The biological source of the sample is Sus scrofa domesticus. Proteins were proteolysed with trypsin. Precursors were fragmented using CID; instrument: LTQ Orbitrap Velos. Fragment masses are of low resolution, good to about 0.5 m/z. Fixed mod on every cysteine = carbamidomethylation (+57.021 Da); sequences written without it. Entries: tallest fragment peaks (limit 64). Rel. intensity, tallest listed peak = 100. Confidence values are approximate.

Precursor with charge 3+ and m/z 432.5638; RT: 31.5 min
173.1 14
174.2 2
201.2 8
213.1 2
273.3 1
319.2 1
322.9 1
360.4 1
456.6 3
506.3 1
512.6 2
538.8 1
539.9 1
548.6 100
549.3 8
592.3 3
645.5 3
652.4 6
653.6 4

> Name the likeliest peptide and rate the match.
SIAIHEPQCLK
P(correct): 0.99

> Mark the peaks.
173.1 [a2+]; 201.2 [b2+]; 456.6 [y7++]; 548.6 [y4+ or y9++]; 645.5 [y5+]

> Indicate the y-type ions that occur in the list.
y5 and y7.

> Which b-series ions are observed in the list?
b2.